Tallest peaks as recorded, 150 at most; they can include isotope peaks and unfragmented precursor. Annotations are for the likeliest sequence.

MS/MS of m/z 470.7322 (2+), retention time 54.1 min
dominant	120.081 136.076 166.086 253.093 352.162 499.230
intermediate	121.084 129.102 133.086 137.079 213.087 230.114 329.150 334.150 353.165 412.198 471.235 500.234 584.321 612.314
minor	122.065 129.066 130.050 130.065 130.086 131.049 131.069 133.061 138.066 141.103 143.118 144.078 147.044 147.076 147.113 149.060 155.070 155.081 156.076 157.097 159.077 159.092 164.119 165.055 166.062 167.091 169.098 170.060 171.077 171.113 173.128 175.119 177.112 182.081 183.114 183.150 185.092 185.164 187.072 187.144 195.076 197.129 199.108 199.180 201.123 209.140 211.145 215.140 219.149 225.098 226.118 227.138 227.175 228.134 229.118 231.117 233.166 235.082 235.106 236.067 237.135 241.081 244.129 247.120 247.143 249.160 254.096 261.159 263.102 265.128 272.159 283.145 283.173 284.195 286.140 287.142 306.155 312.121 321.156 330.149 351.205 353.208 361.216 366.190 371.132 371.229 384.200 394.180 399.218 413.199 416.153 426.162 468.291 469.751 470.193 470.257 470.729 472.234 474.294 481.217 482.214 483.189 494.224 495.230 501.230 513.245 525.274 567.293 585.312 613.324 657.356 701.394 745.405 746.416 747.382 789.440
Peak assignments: {"136.076": "Y immonium", "120.081": "F immonium", "352.162": "b3", "253.093": "b2", "166.086": "y1", "499.230": "b4", "612.314": "b5", "353.165": "b3 M+1", "500.234": "b4 M+1", "471.235": "a4", "137.079": "Y immonium M+1", "121.084": "F immonium M+1", "329.150": "y2", "584.321": "a5", "334.150": "b3-H2O", "225.098": "a2", "481.217": "b4-H2O", "254.096": "b2 M+1", "167.091": "y1 M+1", "237.135": "int(HV)", "233.166": "int(FI-CO)", "235.082": "b2-H2O", "247.143": "int(VF)", "470.729": "prec^2", "209.140": "int(HV-CO)", "472.234": "a4 M+1", "261.159": "int(FI)", "219.149": "int(VF-CO)", "384.200": "int(HVF)"}
Possible peptides:
1. DHVFIYF, probability 90%
PTMs: none
Elemental formula: C48H61N9O11
Calculated mass: 939.4491 Da
Error: +0.8 ppm
Share of listed intensity explained: 71%
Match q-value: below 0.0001
Source protein: Legumain (Lgmn, O89017)
Specificity: one end was not made by the enzyme
Residues whose order the peaks leave open: D1-H2

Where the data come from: Source species: Mus musculus. Conditions of this sample: material: kidney mitochondrial membranes; genotype: wild type; health: healthy; time: age 4-5 weeks. Protein cleavage by trypsin. Acquired on Q Exactive HF with HCD.